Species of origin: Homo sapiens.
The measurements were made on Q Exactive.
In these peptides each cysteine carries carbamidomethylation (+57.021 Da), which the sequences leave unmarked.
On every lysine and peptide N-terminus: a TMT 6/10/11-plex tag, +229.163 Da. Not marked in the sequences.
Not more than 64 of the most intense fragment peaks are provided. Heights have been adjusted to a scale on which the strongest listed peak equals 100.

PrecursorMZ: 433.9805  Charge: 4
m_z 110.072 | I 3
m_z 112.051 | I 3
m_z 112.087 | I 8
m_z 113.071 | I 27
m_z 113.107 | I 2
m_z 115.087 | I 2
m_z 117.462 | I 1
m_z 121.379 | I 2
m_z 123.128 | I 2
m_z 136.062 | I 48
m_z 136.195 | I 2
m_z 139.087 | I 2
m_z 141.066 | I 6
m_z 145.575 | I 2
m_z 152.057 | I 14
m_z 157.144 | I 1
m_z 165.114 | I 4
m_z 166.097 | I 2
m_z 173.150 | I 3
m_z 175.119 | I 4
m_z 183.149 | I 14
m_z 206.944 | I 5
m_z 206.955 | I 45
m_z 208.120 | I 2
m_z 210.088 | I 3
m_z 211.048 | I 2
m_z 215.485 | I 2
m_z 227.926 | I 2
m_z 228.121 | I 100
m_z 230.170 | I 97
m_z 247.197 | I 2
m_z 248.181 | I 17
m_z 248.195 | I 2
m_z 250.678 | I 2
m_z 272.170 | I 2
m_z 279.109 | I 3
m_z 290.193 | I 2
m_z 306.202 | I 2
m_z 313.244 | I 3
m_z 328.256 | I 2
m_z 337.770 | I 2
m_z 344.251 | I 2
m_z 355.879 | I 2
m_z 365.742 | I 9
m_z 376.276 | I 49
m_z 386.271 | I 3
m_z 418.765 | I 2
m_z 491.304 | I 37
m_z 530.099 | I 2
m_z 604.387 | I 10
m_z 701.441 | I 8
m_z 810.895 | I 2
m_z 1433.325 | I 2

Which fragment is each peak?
{"y1": 376.276, "y2": 491.304, "y3": 604.387, "y4": 701.441, "b1": 386.271, "b3-H3PO4^2+": 306.202, "imm. R-NH3": 112.087, "tag ion": 230.170}

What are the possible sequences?
- RRS[Phospho]RS[Phospho]PLDK [very high]

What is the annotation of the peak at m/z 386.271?
The signal at m/z 386.271 corresponds to b1, namely the first residue (R), charge 1+.

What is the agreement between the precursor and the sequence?
The error is -1.3 ppm, given a calculated m/z of 433.9811.